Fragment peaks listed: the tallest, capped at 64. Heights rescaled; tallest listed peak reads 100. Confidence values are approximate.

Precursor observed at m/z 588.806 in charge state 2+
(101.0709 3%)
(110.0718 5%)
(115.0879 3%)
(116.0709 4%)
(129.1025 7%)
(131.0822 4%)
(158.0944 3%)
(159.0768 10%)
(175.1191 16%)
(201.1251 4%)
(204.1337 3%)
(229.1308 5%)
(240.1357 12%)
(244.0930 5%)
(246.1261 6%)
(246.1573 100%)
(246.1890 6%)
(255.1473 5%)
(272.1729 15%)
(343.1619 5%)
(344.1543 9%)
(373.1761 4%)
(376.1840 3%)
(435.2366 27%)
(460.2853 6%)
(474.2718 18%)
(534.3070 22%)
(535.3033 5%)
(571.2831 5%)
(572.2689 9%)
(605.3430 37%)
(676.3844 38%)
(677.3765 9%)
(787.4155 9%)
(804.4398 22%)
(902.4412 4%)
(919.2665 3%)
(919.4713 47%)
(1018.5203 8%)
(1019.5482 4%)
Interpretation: GTVDQAAVYPR
Certainty: 0.99
Formula: C51H81N15O17
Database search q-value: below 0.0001
Measured neutral mass: 1175.597 Da
Stretches of unproven order: G1-T2
Marked peaks:
m/z 175.1191: y_1
m/z 272.1729: y_2
m/z 435.2366: y_3
m/z 534.3070: y_4
m/z 605.3430: y_5
m/z 676.3844: y_6
m/z 804.4398: y_7
m/z 919.4713: y_8
m/z 159.0768: b_2
m/z 373.1761: b_4
m/z 572.2689: b_6
m/z 158.0944: y_1-NH3
m/z 255.1473: y_2-NH3
m/z 787.4155: y_7-NH3
m/z 902.4412: y_8-NH3
m/z 240.1357: b_3-H2O
m/z 131.0822: a_2
m/z 201.1251: int TV
m/z 244.0930: int DQ
m/z 343.1619: int VDQ
m/z 101.0709: imm(Q)

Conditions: Sample details: material: cells; genotype: wild type; treatment: electron donor: methanol; dose: 20 mM; medium: sulfate basal medium with cobalt and vitamin B12; time: mid-exponential phase. The proteins underwent trypsin digestion. The mass spectrometer used was Orbitrap Exploris 480, with HCD as the fragmentation method.